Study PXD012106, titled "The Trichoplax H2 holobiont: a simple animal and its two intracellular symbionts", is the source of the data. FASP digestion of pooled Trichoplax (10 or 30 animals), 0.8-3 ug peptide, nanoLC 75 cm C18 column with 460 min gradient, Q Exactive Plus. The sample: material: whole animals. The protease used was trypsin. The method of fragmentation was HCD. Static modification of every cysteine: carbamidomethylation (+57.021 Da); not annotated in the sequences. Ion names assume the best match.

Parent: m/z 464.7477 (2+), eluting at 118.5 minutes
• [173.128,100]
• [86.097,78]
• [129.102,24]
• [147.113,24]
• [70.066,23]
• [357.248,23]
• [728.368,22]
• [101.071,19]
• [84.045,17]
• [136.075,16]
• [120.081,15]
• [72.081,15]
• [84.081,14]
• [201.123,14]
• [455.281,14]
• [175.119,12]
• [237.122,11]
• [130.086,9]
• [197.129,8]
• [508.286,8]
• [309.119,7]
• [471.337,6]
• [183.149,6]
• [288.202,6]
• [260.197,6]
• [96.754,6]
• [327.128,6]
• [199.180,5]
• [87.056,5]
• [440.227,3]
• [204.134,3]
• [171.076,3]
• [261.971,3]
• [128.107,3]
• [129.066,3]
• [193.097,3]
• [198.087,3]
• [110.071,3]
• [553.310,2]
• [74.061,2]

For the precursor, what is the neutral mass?
That works out to 927.481 Da: (m/z − 1.00728) × 2.

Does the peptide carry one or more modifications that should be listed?
No, nothing to report.

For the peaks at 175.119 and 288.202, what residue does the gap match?
Measured gap 113.083 versus residue mass 113.084: a match to leucine or isoleucine (L/I).

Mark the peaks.
175.119 is y1 +R | 288.202 is y2 +I | 508.286 is y4 +GY | 728.368 is y6 +GY | 201.123 is b2 +SI | 173.128 is a2 | 86.097 is immonium L/I | 136.075 is immonium Y

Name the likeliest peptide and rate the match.
#1 SIGYGYIR: 0.99

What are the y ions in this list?
y1, y2, y4 and y6.